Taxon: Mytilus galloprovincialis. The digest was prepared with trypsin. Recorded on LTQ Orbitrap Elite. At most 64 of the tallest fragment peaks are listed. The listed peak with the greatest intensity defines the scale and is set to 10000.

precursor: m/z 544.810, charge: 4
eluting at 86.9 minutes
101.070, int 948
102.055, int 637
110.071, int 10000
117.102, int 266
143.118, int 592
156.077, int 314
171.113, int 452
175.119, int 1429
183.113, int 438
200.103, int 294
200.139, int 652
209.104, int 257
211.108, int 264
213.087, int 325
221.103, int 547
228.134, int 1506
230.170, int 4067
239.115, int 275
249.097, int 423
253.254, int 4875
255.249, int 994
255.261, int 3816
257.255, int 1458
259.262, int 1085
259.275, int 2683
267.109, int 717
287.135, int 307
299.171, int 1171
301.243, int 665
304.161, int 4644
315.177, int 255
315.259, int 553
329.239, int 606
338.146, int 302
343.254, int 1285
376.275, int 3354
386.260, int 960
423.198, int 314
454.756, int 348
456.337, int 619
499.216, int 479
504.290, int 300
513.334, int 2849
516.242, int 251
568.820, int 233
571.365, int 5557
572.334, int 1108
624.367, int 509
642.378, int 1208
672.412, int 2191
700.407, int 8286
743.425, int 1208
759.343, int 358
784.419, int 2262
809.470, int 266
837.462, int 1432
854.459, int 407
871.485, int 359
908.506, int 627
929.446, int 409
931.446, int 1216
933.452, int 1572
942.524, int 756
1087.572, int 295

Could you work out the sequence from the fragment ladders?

At charge 4+, a precursor m/z of 544.810 gives a neutral mass of 2175.211 Da.

Reading the y ions from the C-terminus, with water plus a proton (19.018) as the start:
y1 376.275: +357.257 = K(+229.16)
y2 513.334: +137.059 = H
y3 642.378: +129.044 = E
y4 743.425: +101.047 = T
y5 871.485: +128.060 = Q
y6 942.524: +71.039 = A
Intact peptide (MH+) less the final y ion: 1233.69 = residues left unassigned

The b-ion series, read from the N-terminus, with a start of 1.007 (one proton):
b1 343.254: +342.247 = L/I with the terminal +229.16
b2 456.337: +113.083 = L/I
b3 571.365: +115.028 = D
b4 700.407: +129.042 = E
b5 837.462: +137.055 = H
b6 908.506: +71.044 = A

The complement of y 942.524 lies 326.20 from b 908.506: residues left unassigned

Reading, N- to C-terminus: [TMT6plex]-LLDEHA(326.20 Da)AQTEHK[TMT6plex] (unresolved stretches are given as masses). Each L may be isoleucine.

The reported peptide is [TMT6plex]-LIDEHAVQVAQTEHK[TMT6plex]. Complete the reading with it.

326.20 = VQV (calculated 326.195)
The whole peptide comes to 2175.205 Da, against 2175.211 measured.

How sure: 0.99
Peak labels:
imm(Q): 101.07
imm(E): 102.06
imm(H): 110.07
internal-AV-28: 143.12
internal-AV: 171.11
internal-AQ: 200.10
internal-VQ-28: 200.14
internal-HA: 209.10
internal-VQ: 228.13
intact tag: 230.17
internal-EH-28: 239.12
internal-EH-18: 249.10
internal-EH: 267.11
internal-AVQ: 299.17
a1: 315.26
internal-EHA: 338.15
b1: 343.25
y1: 376.28
b6(2+): 454.76
b2: 456.34
b7(2+): 504.29
y2: 513.33
b3: 571.37
y3-18: 624.37
y3: 642.38
a4: 672.41
b4: 700.41
y4: 743.43
a5: 809.47
b5: 837.46
y5-17: 854.46
y5: 871.49
b6: 908.51
y6: 942.52